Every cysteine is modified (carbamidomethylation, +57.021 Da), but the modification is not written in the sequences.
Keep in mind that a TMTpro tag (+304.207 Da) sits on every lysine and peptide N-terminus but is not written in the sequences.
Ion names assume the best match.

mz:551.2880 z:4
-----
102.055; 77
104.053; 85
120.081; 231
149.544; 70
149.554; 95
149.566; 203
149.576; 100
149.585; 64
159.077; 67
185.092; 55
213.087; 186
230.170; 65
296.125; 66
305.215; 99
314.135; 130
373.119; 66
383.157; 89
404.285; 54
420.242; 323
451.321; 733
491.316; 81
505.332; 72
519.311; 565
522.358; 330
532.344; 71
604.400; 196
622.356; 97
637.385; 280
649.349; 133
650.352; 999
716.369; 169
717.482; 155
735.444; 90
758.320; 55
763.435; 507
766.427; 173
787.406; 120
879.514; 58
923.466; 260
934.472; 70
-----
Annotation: 451.32 -> y1 +K, 522.36 -> y2 +A, 637.39 -> y3 +D, 766.43 -> y4 +E, 879.51 -> y5 +L, 420.24 -> b1 +D, 519.31 -> b2 +V, 650.35 -> b3 +M, 763.44 -> b4 +I, 923.47 -> b5 +C, 505.33 -> y2-NH3, 491.32 -> a2, 622.36 -> a3, 735.44 -> a4, 185.09 -> int PD-CO, 213.09 -> int PD, 296.13 -> int PDT-H2O, 314.14 -> int PDT, 373.12 -> int CPD, 102.06 -> E immonium, 104.05 -> M immonium, 305.22 -> whole tag
Call: DVMICPDTSLEDAK, firm
Mods: only the fixed ones | Molecular formula: C81[13C]14H158N18[15N]4O32S2 | Monoisotopic mass: 2201.1205 Da | Precursor mass error: +1.1 ppm | Cleavages seen: 10 of 13 | Protein: Parkinson disease protein 7 homolog (Park7, Q99LX0) | Taxon: Mus musculus | Measured neutral mass: 2201.123 Da

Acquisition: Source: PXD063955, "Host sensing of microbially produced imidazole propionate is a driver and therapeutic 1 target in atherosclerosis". The sample was obtained from Mus musculus. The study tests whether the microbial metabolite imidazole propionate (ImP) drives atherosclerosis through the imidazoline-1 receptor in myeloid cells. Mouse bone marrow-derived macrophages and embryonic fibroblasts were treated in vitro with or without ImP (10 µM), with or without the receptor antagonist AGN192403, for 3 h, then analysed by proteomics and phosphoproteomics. Digestion: trypsin. Acquisition: HCD on Orbitrap Fusion.